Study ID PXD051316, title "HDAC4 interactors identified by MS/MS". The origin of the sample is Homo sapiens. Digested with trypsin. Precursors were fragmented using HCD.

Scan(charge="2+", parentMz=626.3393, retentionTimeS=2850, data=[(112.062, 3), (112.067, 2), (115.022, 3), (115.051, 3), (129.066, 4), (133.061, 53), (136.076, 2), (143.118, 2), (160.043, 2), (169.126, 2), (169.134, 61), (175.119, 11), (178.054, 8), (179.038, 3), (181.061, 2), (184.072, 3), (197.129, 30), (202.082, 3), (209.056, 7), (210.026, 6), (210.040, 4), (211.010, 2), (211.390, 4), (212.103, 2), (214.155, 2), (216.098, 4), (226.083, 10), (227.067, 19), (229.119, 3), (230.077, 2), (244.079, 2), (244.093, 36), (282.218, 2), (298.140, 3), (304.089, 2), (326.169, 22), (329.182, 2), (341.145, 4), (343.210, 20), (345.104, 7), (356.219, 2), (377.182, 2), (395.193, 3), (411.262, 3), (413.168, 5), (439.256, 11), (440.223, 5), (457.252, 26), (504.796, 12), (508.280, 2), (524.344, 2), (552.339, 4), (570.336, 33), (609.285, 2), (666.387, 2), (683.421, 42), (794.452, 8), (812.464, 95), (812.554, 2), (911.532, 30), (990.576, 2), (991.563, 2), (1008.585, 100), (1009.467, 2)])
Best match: DQPVELLNPAR
Match confidence: 99%
Modifications: none
Molecular formula: C54H90N16O18
Error: +1.7 ppm
Intensity explained: 79%
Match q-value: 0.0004
Protein: Histone deacetylase 4 (HDAC4, P56524)
Protein positions: 14-24
Measured neutral mass: 1250.664 Da
Order not fixed by the main ion series: D1-Q2, P9-A10
Fragment annotation: int(PV-CO) (169.134) | y1 (175.119) | int(PV) (197.129) | int(NP) (212.103) | a2 (216.098) | b2-H2O (226.083) | b2-NH3 (227.067) | int(VE) (229.119) | b2 (244.093) | int(PVE) (326.169) | b3 (341.145) | y3 (343.210) | int(ELL) (356.219) | int(PVEL) (439.256) | y4-NH3 (440.223) | y4 (457.252) | y9++ (504.796) | int(PVELL) (552.339) | y5 (570.336) | int(PVELLN) (666.387) | y6 (683.421) | y7-H2O (794.452) | y7 (812.464) | y8 (911.532) | y9-H2O (990.576) | y9-NH3 (991.563) | y9 (1008.585)